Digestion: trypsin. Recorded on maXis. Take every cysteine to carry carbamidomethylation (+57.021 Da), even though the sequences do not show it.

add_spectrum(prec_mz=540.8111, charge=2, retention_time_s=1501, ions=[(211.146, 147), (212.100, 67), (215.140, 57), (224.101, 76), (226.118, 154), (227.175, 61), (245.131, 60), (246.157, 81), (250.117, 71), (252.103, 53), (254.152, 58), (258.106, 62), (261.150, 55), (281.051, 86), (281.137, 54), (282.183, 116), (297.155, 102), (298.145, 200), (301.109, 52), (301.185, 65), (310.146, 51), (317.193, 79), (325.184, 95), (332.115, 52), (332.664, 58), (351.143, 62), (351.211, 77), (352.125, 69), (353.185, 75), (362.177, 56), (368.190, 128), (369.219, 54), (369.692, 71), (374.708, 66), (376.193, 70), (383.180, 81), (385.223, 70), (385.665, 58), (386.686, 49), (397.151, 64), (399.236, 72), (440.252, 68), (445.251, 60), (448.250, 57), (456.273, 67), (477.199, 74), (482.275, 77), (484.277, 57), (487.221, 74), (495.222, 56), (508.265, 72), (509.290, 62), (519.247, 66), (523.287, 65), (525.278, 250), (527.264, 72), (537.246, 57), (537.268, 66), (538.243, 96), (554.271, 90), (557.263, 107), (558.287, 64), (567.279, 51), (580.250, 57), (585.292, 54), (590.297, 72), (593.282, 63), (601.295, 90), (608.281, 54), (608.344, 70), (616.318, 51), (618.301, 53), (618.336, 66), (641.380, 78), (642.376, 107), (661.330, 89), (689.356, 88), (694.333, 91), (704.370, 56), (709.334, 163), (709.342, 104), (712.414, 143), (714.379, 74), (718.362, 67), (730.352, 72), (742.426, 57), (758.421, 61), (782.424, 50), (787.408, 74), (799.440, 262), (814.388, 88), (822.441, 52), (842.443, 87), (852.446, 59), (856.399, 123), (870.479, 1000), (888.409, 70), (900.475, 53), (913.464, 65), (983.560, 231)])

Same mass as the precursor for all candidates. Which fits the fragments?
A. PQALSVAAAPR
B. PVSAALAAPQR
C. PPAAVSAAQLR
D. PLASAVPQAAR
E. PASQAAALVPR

Candidate D.

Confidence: very strong, 99%
Fragment ions: 211.146 is b2; 246.157 is y2; 282.183 is b3; 297.155 is internal PQA; 317.193 is y3; 369.219 is b4; 440.252 is b5; 445.251 is y4; 525.278 is y5-NH3; 641.380 is y6; 712.414 is y7; 782.424 is y8-NH3; 799.440 is y8; 870.479 is y9; 983.560 is y10